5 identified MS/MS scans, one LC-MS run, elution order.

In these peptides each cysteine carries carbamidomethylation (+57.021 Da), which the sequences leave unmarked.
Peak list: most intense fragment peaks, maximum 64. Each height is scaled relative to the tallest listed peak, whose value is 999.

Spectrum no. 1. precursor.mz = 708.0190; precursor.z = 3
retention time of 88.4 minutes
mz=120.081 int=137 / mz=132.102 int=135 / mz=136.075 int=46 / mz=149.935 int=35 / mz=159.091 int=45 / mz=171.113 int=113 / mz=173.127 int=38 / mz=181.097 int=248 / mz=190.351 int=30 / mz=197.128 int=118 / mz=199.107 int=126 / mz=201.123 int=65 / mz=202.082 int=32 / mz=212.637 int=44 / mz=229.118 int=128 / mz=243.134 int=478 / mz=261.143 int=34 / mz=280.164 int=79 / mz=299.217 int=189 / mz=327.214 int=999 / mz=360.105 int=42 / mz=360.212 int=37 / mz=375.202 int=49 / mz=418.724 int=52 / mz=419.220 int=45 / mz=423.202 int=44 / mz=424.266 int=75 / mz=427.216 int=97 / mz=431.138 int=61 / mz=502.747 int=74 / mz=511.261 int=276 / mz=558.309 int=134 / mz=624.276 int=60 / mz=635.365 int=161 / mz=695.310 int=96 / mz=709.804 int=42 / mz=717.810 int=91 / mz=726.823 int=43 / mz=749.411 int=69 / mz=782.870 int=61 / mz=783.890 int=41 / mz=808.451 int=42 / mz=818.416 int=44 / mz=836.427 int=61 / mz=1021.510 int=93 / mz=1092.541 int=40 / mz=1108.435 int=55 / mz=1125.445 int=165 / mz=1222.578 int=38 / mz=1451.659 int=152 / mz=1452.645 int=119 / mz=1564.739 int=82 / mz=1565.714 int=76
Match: RAVPPNNSNAAEDDLPTVEL
ID confidence: high
Calculated mass: 2121.0338 Da; Bond coverage: 12 of 19; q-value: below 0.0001; From protein: Coagulation factor XIII A chain (F13A1, P00488); Precursor neutral mass: 2121.035 Da
Peak labels:
mz=120.081 int=137 (?) / mz=132.102 int=135 (y(1)) / mz=136.075 int=46 (?) / mz=149.935 int=35 (?) / mz=159.091 int=45 (?) / mz=171.113 int=113 (internal-AV) / mz=173.127 int=38 (internal-TV-CO) / mz=181.097 int=248 (internal-PT-H2O) / mz=190.351 int=30 (?) / mz=197.128 int=118 (internal-VP) / mz=199.107 int=126 (internal-PT) / mz=201.123 int=65 (internal-TV) / mz=202.082 int=32 (internal-NS) / mz=212.637 int=44 (b(4)++) / mz=229.118 int=128 (internal-DL) / mz=243.134 int=478 (y(2)-H2O) / mz=261.143 int=34 (y(2)) / mz=280.164 int=79 (?) / mz=299.217 int=189 (a(3)) / mz=327.214 int=999 (b(3)) / mz=360.105 int=42 (internal-EDD) / mz=360.212 int=37 (y(3)) / mz=375.202 int=49 (b(7)++) / mz=418.724 int=52 (b(8)++) / mz=419.220 int=45 (?) / mz=423.202 int=44 (?) / mz=424.266 int=75 (b(4)) / mz=427.216 int=97 (internal-DLPT) / mz=431.138 int=61 (internal-AEDD) / mz=502.747 int=74 (b(10)-NH3++) / mz=511.261 int=276 (b(10)++) / mz=558.309 int=134 (y(5)) / mz=624.276 int=60 (internal-PPNNSN) / mz=635.365 int=161 (b(6)) / mz=695.310 int=96 (?) / mz=709.804 int=42 (?) / mz=717.810 int=91 (b(14)-NH3++) / mz=726.823 int=43 (?) / mz=749.411 int=69 (b(7)) / mz=782.870 int=61 (b(15)++) / mz=783.890 int=41 (?) / mz=808.451 int=42 (?) / mz=818.416 int=44 (b(8)-H2O) / mz=836.427 int=61 (b(8)) / mz=1021.510 int=93 (b(10)) / mz=1092.541 int=40 (b(11)) / mz=1108.435 int=55 (?) / mz=1125.445 int=165 (?) / mz=1222.578 int=38 (?) / mz=1451.659 int=152 (b(14)) / mz=1452.645 int=119 (?) / mz=1564.739 int=82 (b(15)) / mz=1565.714 int=76 (?)

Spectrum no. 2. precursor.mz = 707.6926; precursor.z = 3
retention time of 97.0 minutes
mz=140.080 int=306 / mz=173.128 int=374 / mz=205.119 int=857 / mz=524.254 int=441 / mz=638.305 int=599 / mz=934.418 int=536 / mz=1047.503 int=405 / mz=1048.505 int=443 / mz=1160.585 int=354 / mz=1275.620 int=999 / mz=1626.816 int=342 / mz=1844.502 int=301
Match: YCVRPNSGIIDPGSTVTVSV
ID confidence: fairly high
Calculated mass: 2120.0572 Da; Bond coverage: 5 of 19; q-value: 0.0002; From protein: Vesicle-associated membrane protein-associated protein A (VAPA, Q9P0L0); Precursor neutral mass: 2120.056 Da
Peak labels:
mz=140.080 int=306 (?) / mz=173.128 int=374 (?) / mz=205.119 int=857 (y(2)) / mz=524.254 int=441 (b(9)++) / mz=638.305 int=599 (b(11)++) / mz=934.418 int=536 (b(8)) / mz=1047.503 int=405 (b(9)) / mz=1048.505 int=443 (b(9) iso1) / mz=1160.585 int=354 (b(10)) / mz=1275.620 int=999 (b(11)) / mz=1626.816 int=342 (?) / mz=1844.502 int=301 (?)

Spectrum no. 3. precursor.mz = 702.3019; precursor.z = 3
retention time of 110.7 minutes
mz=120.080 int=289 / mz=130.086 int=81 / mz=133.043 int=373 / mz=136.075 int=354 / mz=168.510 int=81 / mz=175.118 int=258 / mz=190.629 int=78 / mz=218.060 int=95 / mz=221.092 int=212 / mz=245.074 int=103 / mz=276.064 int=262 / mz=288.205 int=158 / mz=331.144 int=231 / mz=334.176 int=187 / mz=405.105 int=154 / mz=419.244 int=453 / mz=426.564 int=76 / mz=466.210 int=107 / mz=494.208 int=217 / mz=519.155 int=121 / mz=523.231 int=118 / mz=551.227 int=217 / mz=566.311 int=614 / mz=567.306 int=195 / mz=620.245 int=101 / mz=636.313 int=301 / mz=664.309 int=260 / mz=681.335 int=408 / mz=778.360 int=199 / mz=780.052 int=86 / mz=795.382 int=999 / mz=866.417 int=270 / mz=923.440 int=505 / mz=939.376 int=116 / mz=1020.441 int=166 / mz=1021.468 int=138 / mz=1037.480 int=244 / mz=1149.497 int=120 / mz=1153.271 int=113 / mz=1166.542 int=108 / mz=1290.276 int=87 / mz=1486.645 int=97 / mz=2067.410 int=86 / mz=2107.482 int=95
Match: YGLCGICDENGANDFMLR
ID confidence: high
Calculated mass: 2103.8812 Da; Bond coverage: 15 of 17; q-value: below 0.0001; From protein: von Willebrand factor (VWF, P04275); Precursor neutral mass: 2103.884 Da
Peak labels:
mz=120.080 int=289 (immonium F) / mz=130.086 int=81 (?) / mz=133.043 int=373 (immonium C(cam)) / mz=136.075 int=354 (immonium Y) / mz=168.510 int=81 (?) / mz=175.118 int=258 (y(1)) / mz=190.629 int=78 (?) / mz=218.060 int=95 (internal-CG) / mz=221.092 int=212 (b(2)) / mz=245.074 int=103 (?) / mz=276.064 int=262 (internal-CD) / mz=288.205 int=158 (y(2)) / mz=331.144 int=231 (internal-GLC) / mz=334.176 int=187 (b(3)) / mz=405.105 int=154 (internal-CDE) / mz=419.244 int=453 (y(3)) / mz=426.564 int=76 (?) / mz=466.210 int=107 (a(4)) / mz=494.208 int=217 (b(4)) / mz=519.155 int=121 (?) / mz=523.231 int=118 (a(5)) / mz=551.227 int=217 (b(5)) / mz=566.311 int=614 (y(4)) / mz=567.306 int=195 (?) / mz=620.245 int=101 (?) / mz=636.313 int=301 (a(6)) / mz=664.309 int=260 (b(6)) / mz=681.335 int=408 (y(5)) / mz=778.360 int=199 (y(6)-NH3) / mz=780.052 int=86 (?) / mz=795.382 int=999 (y(6)) / mz=866.417 int=270 (y(7)) / mz=923.440 int=505 (y(8)) / mz=939.376 int=116 (b(8)) / mz=1020.441 int=166 (y(9)-NH3) / mz=1021.468 int=138 (?) / mz=1037.480 int=244 (y(9)) / mz=1149.497 int=120 (y(10)-NH3) / mz=1153.271 int=113 (?) / mz=1166.542 int=108 (y(10)) / mz=1290.276 int=87 (?) / mz=1486.645 int=97 (?) / mz=2067.410 int=86 (?) / mz=2107.482 int=95 (?)

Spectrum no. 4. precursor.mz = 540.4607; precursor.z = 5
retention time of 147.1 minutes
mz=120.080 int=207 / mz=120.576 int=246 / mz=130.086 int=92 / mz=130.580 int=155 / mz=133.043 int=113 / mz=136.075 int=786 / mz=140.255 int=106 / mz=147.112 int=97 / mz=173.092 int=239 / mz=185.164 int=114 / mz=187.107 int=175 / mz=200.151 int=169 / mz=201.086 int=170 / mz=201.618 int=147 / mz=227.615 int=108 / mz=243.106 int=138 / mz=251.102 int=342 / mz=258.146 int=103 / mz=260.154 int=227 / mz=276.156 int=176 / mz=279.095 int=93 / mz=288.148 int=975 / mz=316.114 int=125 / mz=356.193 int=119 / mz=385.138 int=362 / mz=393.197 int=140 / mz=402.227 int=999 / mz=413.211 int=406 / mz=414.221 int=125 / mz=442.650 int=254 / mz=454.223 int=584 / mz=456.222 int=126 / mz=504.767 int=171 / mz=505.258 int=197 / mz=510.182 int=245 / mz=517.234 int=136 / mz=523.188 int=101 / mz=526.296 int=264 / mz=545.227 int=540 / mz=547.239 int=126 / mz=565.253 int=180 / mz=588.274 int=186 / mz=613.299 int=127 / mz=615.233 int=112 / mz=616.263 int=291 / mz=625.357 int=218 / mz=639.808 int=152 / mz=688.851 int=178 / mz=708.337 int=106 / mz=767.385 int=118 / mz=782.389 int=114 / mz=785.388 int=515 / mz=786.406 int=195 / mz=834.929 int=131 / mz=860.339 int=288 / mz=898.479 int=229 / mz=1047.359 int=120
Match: RMPCAEDYLSVVLNQLCVLHEK + an aluminium ion in place of three protons (+23.958 Da) (site open)
ID confidence: fairly high
From protein: Albumin (ALB, P02768); Precursor neutral mass: 2697.267 Da
Peak labels:
mz=120.080 int=207 (?) / mz=120.576 int=246 (?) / mz=130.086 int=92 (y(1)-NH3) / mz=130.580 int=155 (?) / mz=133.043 int=113 (immonium C(cam)) / mz=136.075 int=786 (immonium Y) / mz=140.255 int=106 (?) / mz=147.112 int=97 (y(1)) / mz=173.092 int=239 (?) / mz=185.164 int=114 (?) / mz=187.107 int=175 (internal-SV) / mz=200.151 int=169 (?) / mz=201.086 int=170 (?) / mz=201.618 int=147 (?) / mz=227.615 int=108 (?) / mz=243.106 int=138 (internal-NQ) / mz=251.102 int=342 (internal-DY-CO) / mz=258.146 int=103 (y(2)-H2O) / mz=260.154 int=227 (a(2)) / mz=276.156 int=176 (y(2)) / mz=279.095 int=93 (internal-DY) / mz=288.148 int=975 (b(2)) / mz=316.114 int=125 (?) / mz=356.193 int=119 (internal-LNQ) / mz=385.138 int=362 (b(6)++) / mz=393.197 int=140 (y(6)++) / mz=402.227 int=999 (?) / mz=413.211 int=406 (y(3)) / mz=414.221 int=125 (?) / mz=442.650 int=254 (b(7)++) / mz=454.223 int=584 (?) / mz=456.222 int=126 (?) / mz=504.767 int=171 (y(8)-H2O++) / mz=505.258 int=197 (y(8)-NH3++) / mz=510.182 int=245 (?) / mz=517.234 int=136 (a(4)) / mz=523.188 int=101 (?) / mz=526.296 int=264 (y(4)) / mz=545.227 int=540 (b(4)) / mz=547.239 int=126 (?) / mz=565.253 int=180 (?) / mz=588.274 int=186 (a(5)) / mz=613.299 int=127 (?) / mz=615.233 int=112 (b(10)-H2O++) / mz=616.263 int=291 (b(5)) / mz=625.357 int=218 (y(5)) / mz=639.808 int=152 (?) / mz=688.851 int=178 (?) / mz=708.337 int=106 (?) / mz=767.385 int=118 (y(6)-H2O) / mz=782.389 int=114 (?) / mz=785.388 int=515 (y(6)) / mz=786.406 int=195 (?) / mz=834.929 int=131 (?) / mz=860.339 int=288 (?) / mz=898.479 int=229 (y(7)) / mz=1047.359 int=120 (b(8))

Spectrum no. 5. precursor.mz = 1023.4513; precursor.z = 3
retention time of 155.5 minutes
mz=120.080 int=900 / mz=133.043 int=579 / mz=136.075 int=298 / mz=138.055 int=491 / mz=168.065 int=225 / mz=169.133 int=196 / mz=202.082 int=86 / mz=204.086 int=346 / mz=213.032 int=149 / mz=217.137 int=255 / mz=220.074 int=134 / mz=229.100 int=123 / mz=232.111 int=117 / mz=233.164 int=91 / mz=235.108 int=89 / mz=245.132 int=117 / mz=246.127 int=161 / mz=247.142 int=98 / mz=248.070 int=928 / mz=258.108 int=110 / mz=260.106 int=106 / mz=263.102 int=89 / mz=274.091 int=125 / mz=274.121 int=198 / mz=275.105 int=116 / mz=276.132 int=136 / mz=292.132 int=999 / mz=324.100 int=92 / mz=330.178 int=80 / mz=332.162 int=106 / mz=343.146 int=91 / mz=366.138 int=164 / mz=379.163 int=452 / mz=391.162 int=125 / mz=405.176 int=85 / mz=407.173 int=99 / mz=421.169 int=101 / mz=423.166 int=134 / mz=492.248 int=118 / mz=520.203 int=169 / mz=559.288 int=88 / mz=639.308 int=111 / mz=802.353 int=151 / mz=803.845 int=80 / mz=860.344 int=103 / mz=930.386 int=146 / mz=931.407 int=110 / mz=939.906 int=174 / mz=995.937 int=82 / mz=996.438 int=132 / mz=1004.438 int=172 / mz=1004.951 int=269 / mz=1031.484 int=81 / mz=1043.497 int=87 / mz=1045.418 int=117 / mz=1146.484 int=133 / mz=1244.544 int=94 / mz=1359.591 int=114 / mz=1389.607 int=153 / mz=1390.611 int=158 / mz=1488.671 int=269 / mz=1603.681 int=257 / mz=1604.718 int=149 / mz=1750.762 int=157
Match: LMSNLDSNRDNEVDFQEYCVFLSCI
ID confidence: high
Calculated mass: 3067.3362 Da; Bond coverage: 14 of 24; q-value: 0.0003; From protein: Protein S100-A4 (S100A4, P26447); Precursor neutral mass: 3067.332 Da
Peak labels:
mz=120.080 int=900 (immonium F) / mz=133.043 int=579 (immonium C(cam)) / mz=136.075 int=298 (immonium Y) / mz=138.055 int=491 (?) / mz=168.065 int=225 (?) / mz=169.133 int=196 (?) / mz=202.082 int=86 (internal-SN) / mz=204.086 int=346 (?) / mz=213.032 int=149 (?) / mz=217.137 int=255 (a(2)) / mz=220.074 int=134 (internal-SC-CO) / mz=229.100 int=123 (?) / mz=232.111 int=117 (internal-CV-CO) / mz=233.164 int=91 (?) / mz=235.108 int=89 (internal-DF-CO) / mz=245.132 int=117 (b(2)) / mz=246.127 int=161 (?) / mz=247.142 int=98 (internal-VF) / mz=248.070 int=928 (internal-SC) / mz=258.108 int=110 (internal-QE) / mz=260.106 int=106 (internal-CV) / mz=263.102 int=89 (internal-DF) / mz=274.091 int=125 (?) / mz=274.121 int=198 (y(2)-H2O) / mz=275.105 int=116 (?) / mz=276.132 int=136 (internal-FQ) / mz=292.132 int=999 (y(2)) / mz=324.100 int=92 (internal-YC) / mz=330.178 int=80 (?) / mz=332.162 int=106 (b(3)) / mz=343.146 int=91 (?) / mz=366.138 int=164 (?) / mz=379.163 int=452 (y(3)) / mz=391.162 int=125 (internal-DFQ) / mz=405.176 int=85 (internal-FQE) / mz=407.173 int=99 (internal-CVF) / mz=421.169 int=101 (internal-QEY) / mz=423.166 int=134 (internal-YCV) / mz=492.248 int=118 (y(4)) / mz=520.203 int=169 (internal-DFQE) / mz=559.288 int=88 (b(5)) / mz=639.308 int=111 (y(5)) / mz=802.353 int=151 (b(14)++) / mz=803.845 int=80 (?) / mz=860.344 int=103 (?) / mz=930.386 int=146 (?) / mz=931.407 int=110 (b(16)-NH3++) / mz=939.906 int=174 (b(16)++) / mz=995.937 int=82 (b(17)-NH3++) / mz=996.438 int=132 (b(17)-NH3++ iso1) / mz=1004.438 int=172 (b(17)++) / mz=1004.951 int=269 (?) / mz=1031.484 int=81 (b(9)) / mz=1043.497 int=87 (?) / mz=1045.418 int=117 (?) / mz=1146.484 int=133 (?) / mz=1244.544 int=94 (?) / mz=1359.591 int=114 (?) / mz=1389.607 int=153 (b(12)) / mz=1390.611 int=158 (b(12) iso1) / mz=1488.671 int=269 (b(13)) / mz=1603.681 int=257 (b(14)) / mz=1604.718 int=149 (?) / mz=1750.762 int=157 (b(15))

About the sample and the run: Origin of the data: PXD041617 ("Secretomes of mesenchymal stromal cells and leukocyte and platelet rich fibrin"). Sample species: Homo sapiens. Conditioned media (48 h supplement-free culture or L-PRF), 3 kDa ultrafiltration, BCA assay, 10 µg protein trypsin digested; 0.5 µg peptides on Ultimate 3000 nano-LC with Orbitrap Exploris 480, label-free quantitation. Sample conditions: material: L-PRF conditioned medium; extract: conditioned medium, 3 kDa ultrafiltration. Cleaved with trypsin. The spectra were recorded with HCD fragmentation.